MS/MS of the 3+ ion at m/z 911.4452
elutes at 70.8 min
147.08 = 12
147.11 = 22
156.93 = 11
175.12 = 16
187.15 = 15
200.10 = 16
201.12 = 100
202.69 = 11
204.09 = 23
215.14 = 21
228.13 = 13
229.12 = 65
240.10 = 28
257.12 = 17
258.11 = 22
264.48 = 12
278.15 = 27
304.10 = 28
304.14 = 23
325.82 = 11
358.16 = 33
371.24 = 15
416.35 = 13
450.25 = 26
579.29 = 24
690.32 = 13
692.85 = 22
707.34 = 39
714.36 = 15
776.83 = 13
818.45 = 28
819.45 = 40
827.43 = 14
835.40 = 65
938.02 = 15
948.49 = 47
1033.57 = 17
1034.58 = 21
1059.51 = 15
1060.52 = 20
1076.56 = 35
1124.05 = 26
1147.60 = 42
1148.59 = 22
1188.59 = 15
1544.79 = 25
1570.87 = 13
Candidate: DLEQQSEQQRETLAQLQQEFQR (0.99)
Intensity explained: 59%
Bonds covered: 11 of 21
Protein: Prefoldin subunit 6 (PFDN6, Q17Q89)
Protein positions: 96-117
Organism: Bos taurus
Observed mass: 2731.314 Da
Residues the ladder does not order: D1-L2, Q5-L13, F20-Q21
What each peak is: y1 175.12, internal TL-CO 187.15, internal AQ 200.10, a2 201.12, internal TL 215.14, b2 229.12, internal EQ-H2O 240.10, internal QQ 257.12, internal EQ 258.11, b3 358.16, y3 450.25, y4 579.29, y5-NH3 690.32, y5 707.34, y6 835.40, y7 948.49, y8-NH3 1059.51, y8-NH3 isotope 1060.52, y8 1076.56, y18(2+) 1124.05, y9 1147.60

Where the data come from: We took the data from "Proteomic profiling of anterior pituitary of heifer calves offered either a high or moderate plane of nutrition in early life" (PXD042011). Taxonomy: Bos taurus. Sample conditions: material: anterior pituitary; time: 21 weeks of age. Proteolysis was carried out with trypsin. Acquisition: HCD on Q Exactive HF.